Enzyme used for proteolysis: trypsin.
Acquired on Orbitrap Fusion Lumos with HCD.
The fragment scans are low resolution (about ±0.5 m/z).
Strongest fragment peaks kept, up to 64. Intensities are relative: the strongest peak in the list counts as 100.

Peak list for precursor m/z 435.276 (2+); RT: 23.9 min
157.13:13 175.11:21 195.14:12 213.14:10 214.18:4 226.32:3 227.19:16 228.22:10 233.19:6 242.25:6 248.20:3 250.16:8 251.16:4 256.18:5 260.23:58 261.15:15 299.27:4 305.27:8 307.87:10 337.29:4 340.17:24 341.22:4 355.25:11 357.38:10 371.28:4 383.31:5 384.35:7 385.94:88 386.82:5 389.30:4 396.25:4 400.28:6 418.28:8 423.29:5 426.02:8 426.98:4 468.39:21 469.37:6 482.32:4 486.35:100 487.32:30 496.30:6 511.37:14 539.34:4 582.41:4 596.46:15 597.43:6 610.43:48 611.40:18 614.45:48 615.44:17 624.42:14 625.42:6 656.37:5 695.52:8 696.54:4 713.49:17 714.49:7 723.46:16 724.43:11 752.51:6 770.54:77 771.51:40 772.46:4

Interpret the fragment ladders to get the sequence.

Precursor at m/z 435.276 and 2+, hence neutral mass 868.537 Da.

y series, read from the C-terminus, starting from water plus a proton (19.018):
y2 260.23: +241.21 = possibly K/Q + L/I
y3 389.30: +129.07 = E
y4 486.35: +97.05 = P
y5 614.45: +128.10 = K/Q
y6 713.49: +99.04 = V
y7 770.54: +57.05 = G
Subtract the last y ion from the whole peptide (MH+): 99.00 = V

b ions in order from the N-terminus, measured from a proton (1.007):
b? 157.13: +156.12 = possibly R, or G + V
b? 256.18: +99.05 = V
b? 384.35: +128.17 = K/Q
b? 610.43: +226.08 = possibly E + P, or L/I + L/I
b? 723.46: +113.03 = L/I
End of the b ladder to MH+ - H2O: 128.07 = K/Q

Matched peptide: VGVKPEIK. Calculated mass: 868.538 Da. The masses do not tell L from I or K from Q, so that choice is not read from the ladders.

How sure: 0.99
Explained peaks: b2 157.13; y2-H2O 242.25; b3 256.18; y2 260.23; y5^2+ 307.87; y6^2+ 357.38; y3-H2O 371.28; b4 384.35; y7^2+ 385.94; y3 389.30; y4-H2O 468.39; y4 486.35; y4 iso1 487.32; a6 582.41; y5-H2O 596.46; b6 610.43; b6 iso1 611.40; y5 614.45; y5 iso1 615.44; y6 713.49; y6 iso1 714.49; b7 723.46; y7-H2O 752.51; y7 770.54; y7 iso1 771.51